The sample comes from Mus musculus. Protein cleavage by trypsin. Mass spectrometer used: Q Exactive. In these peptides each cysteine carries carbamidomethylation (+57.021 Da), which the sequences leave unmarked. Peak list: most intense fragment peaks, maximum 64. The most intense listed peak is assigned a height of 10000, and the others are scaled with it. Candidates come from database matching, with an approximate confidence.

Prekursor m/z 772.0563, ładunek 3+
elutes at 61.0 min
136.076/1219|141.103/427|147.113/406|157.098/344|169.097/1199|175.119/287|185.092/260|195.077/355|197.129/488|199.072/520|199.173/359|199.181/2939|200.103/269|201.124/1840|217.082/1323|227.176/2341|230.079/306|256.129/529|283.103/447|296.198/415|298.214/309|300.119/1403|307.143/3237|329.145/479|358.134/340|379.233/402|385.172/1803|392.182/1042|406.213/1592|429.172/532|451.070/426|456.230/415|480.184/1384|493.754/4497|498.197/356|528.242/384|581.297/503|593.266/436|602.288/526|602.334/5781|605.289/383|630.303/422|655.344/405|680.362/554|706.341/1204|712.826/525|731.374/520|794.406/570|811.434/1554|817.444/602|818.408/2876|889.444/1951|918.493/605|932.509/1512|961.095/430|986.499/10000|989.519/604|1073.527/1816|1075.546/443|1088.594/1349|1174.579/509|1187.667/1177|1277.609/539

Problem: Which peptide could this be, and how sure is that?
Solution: IIAQNDVGLSETSPASEPVVCK [0.99]

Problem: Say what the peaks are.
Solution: internal PA-CO at 141.103, y1 at 147.113, internal VG at 157.098, internal PA at 169.097, internal SP at 185.092, internal PV at 197.129, internal SE-H2O at 199.072, a2 at 199.181, internal AQ at 200.103, internal LS at 201.124, internal SE at 217.082, b2 at 227.176, internal ND at 230.079, internal SPA at 256.129, internal PVV at 296.198, b3 at 298.214, y2 at 307.143, internal NDV at 329.145, internal QND at 358.134, internal PASE at 385.172, y3 at 406.213, internal AQND at 429.172, internal PVVC at 456.230, y9²⁺ at 493.754, internal PASEPV at 581.297, y5 at 602.334, b6 at 655.344, y6 at 731.374, b8-NH3 at 794.406, b8 at 811.434, y7 at 818.408, y8 at 889.444, y9 at 986.499, y10 at 1073.527, y11 at 1174.579

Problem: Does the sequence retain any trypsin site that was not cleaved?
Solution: Missed sites: 0.

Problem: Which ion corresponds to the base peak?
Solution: The signal at m/z 986.499 corresponds to y9, namely the last 9 residues (PASEPVVCK), charge 1+.

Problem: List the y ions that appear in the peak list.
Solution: y1, y2, y3, y5, y6, y7, y8, y9, y10 and y11.

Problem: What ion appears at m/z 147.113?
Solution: You are looking at y1 at m/z 147.113, which corresponds to the last residue (K), charge 1+.